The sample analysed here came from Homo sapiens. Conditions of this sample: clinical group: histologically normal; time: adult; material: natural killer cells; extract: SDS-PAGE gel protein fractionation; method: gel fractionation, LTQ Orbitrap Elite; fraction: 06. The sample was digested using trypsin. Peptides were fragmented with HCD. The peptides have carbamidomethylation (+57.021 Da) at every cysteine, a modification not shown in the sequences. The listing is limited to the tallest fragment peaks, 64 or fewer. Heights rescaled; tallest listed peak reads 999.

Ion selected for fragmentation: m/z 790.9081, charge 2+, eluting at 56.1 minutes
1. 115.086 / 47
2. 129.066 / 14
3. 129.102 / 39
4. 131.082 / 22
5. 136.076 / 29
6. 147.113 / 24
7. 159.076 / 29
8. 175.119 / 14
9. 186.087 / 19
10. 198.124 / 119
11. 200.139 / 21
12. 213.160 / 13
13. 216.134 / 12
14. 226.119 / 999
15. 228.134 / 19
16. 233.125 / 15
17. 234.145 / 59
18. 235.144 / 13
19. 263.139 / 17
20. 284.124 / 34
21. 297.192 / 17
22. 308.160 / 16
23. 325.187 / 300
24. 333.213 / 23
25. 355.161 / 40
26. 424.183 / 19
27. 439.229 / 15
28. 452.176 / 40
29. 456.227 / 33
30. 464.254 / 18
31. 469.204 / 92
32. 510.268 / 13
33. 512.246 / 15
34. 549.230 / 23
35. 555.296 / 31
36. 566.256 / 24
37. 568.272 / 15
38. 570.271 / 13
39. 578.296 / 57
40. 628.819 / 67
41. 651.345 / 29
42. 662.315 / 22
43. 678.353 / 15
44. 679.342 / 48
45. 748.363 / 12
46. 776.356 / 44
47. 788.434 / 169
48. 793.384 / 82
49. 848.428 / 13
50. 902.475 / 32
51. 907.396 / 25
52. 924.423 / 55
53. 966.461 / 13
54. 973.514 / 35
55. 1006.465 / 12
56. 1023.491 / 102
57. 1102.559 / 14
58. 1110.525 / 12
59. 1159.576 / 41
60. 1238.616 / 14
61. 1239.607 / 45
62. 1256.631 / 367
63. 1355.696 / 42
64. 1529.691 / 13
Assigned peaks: y1 = 147.11, y2 = 234.15, y3 = 333.21, y4 = 464.25, y5 = 578.30, y7 = 788.43, y8 = 902.48, y9 = 973.51, y10 = 1102.56, y11 = 1159.58, y12 = 1256.63, y12++ = 628.82, y13 = 1355.70, y13++ = 678.35, b2 = 226.12, b3 = 325.19, b7 = 679.34, b8 = 793.38, y1-H2O = 129.10, y2-H2O = 216.13, y12-H2O = 1238.62, y12-NH3 = 1239.61, b3-NH3 = 308.16, b7-NH3 = 662.32, b8-NH3 = 776.36, a2 = 198.12, a3 = 297.19, a7 = 651.35, internal-AN = 186.09, internal-QV-CO = 200.14, internal-QV = 228.13, internal-PGE = 284.12, internal-PGEA = 355.16, internal-NPIN = 439.23, internal-PINM = 456.23, internal-PGEAN = 469.20, internal-PINMV = 555.30, internal-PGEANP = 566.26
Sequence: PQVPGEANPINMVSK [0.99]
Mods: none
Calculated mass: 1579.8028 Da
Precursor error: -0.7 ppm
Intensity explained: 83%
Bond coverage: 12 of 14
Protein: Phosphatidylinositol 3,4,5-trisphosphate 5-phosphatase 1 (INPP5D, Q92835)
Order not shown by the fragments: P1-Q2, P9-I10